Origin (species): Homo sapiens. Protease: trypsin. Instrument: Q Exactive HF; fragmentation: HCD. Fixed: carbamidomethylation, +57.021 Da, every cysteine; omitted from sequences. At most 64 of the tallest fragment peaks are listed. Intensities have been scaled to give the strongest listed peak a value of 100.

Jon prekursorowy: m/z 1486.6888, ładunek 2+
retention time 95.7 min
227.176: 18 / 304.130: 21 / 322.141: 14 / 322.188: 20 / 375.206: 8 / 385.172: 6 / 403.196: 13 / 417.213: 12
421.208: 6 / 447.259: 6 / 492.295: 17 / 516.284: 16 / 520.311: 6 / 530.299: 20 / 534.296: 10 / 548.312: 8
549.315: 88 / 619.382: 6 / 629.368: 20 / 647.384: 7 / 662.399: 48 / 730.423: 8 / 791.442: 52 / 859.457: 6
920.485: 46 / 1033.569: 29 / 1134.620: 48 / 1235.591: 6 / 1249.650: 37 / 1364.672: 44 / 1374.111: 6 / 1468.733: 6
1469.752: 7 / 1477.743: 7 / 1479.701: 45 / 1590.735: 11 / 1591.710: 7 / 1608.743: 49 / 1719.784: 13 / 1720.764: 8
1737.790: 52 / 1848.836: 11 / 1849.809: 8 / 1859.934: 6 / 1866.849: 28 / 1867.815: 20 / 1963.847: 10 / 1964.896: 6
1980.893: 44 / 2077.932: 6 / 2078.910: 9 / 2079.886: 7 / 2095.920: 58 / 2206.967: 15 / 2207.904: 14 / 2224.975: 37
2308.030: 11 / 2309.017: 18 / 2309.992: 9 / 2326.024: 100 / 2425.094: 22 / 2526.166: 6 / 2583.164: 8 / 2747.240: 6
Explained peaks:
y2 +FR: 322.188
y4 +GL: 492.295
y5 +G: 549.315
y6 +L: 662.399
y7 +E: 791.442
y8 +E: 920.485
y9 +L: 1033.569
y10 +T: 1134.620
y11 +D: 1249.650
y12 +D: 1364.672
y13 +D: 1479.701
y14 +E: 1608.743
y15 +E: 1737.790
y16 +E: 1866.849
y17 +N: 1980.893
y18 +D: 2095.920
y19 +E: 2224.975
y20 +T: 2326.024
y21 +V: 2425.094
y23 +GT: 2583.164
b2 +LI: 227.176
b4 +YG: 447.259
b5 +T: 548.312
b6 +V: 647.384
b11: 1235.591
y14-18: 1590.735
y14-17: 1591.710
y15-18: 1719.784
y15-17: 1720.764
y16-18: 1848.836
y16-17: 1849.809
y17-17: 1963.847
y19-18: 2206.967
y19-17: 2207.904
b5-18: 530.299
b6-18: 629.368
b7-18: 730.423
b8-18: 859.457
a6: 619.382
int. YGT-18: 304.130
int. YGT: 322.141
int. GGLF: 375.206
int. YGTV: 421.208
First choice: LIYGTVTEDNEEEDDDTLEELGGLFR (prob. 0.99)
Mods: none
Chemical formula: C127H194N30O52
Monoisotopic mass: 2971.3458 Da
Matched intensity: 85%
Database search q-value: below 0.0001
Organism: Homo sapiens
Observed mass: 2971.363 Da
Stretches of unproven order: G23-L24, F25-R26